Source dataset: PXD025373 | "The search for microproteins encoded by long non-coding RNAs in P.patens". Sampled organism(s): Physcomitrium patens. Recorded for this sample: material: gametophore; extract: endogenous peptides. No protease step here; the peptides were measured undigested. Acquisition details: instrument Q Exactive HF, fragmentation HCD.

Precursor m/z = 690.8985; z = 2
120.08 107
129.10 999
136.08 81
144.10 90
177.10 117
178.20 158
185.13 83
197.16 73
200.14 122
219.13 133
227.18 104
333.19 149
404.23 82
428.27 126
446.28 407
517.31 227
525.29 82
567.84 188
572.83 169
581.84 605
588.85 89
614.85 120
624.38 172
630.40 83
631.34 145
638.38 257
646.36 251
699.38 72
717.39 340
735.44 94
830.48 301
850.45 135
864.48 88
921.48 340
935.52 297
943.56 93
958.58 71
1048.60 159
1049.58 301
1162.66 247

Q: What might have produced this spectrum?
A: GFKIAEGFAKIIS (0.99)

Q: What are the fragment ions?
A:
m/z 120.08: immonium F
m/z 177.10: a2
m/z 185.13: internal IA
m/z 200.14: internal AK
m/z 219.13: y2
m/z 227.18: internal II
m/z 333.19: b3
m/z 404.23: internal GFAK
m/z 428.27: b4-H2O
m/z 446.28: b4
m/z 517.31: b5
m/z 525.29: b10 2+
m/z 572.83: b11-H2O 2+
m/z 581.84: b11 2+
m/z 588.85: y11 2+
m/z 638.38: b12 2+
m/z 646.36: b6
m/z 735.44: y7
m/z 850.45: b8
m/z 864.48: y8
m/z 921.48: b9
m/z 935.52: y9
m/z 1048.60: y10
m/z 1049.58: b10
m/z 1162.66: b11

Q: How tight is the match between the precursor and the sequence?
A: Referenced to the computed m/z of 690.8979, the error is +0.8 ppm.

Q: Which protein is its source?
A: Uncharacterized protein (LOC112291799, A0A2K1JIX3), residues 232 to 244.

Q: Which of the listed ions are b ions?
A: b3, b4, b5, b6, b8, b9, b10, b11 and b12.

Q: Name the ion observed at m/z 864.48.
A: The ion observed at m/z 864.48 is y8. It represents the last 8 residues (EGFAKIIS), charge 1+.